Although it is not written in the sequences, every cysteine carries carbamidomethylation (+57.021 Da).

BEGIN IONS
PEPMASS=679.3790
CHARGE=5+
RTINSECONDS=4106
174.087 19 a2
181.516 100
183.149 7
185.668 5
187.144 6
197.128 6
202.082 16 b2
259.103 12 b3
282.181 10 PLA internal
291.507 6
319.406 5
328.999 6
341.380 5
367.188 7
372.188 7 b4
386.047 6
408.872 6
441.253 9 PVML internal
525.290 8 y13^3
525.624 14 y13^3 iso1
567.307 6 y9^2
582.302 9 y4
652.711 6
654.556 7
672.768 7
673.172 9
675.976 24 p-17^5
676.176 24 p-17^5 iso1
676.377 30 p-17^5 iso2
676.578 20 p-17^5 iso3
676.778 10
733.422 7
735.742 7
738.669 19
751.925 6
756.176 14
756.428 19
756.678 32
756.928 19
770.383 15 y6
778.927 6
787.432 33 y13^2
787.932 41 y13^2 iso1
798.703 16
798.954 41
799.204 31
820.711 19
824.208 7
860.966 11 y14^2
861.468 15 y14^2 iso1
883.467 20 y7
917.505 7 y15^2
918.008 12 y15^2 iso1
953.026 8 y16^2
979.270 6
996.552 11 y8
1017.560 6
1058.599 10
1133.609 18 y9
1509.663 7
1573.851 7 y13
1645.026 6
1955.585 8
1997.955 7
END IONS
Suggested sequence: NSGIAGARPAPAKSPLALFPVMLHLLTSPYFR
Est. probability: 0.90
Other contenders: none close
PTMs: none; Theoretical neutral mass: 3391.8591 Da; Error: -0.1 ppm; Backbone bonds with an ion: 12 of 31; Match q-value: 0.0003; Protein match: Protein kinase domain-containing protein (CHLRE_14g612000v5, A0A2K3CXA7); Location: 954-985; Organism: Chlamydomonas reinhardtii; Order not shown by the fragments: N1-S2, A5-L16, P20-L23, T27-S28, P29-R32

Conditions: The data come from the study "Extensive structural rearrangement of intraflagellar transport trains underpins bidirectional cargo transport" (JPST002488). This one is from Chlamydomonas reinhardtii. The study determines the structure of retrograde intraflagellar transport trains in Chlamydomonas cilia using cryo-electron tomography and in situ cross-linking mass spectrometry. Cilia from a temperature-sensitive dynein-2 mutant, shifted to the restrictive temperature to enrich retrograde trains, were cross-linked with DSSO during deciliation. Size-exclusion fractions of the digest were analysed by LC-MS in two independent preparations. Sample details: strain: CC-4422 (dhc1b-3, mt+); genotype: dhc1b-3 temperature-sensitive dynein-2 heavy chain mutant; material: cilia; treatment: 34 °C for 10 hours, in situ DSSO cross-linking; medium: Tris-acetate-phosphate (TAP); extract: DSSO cross-linked peptides, size exclusion chromatography fraction; fraction: SEC B2. The enzyme used for digestion was trypsin. The spectra were recorded on Orbitrap Eclipse.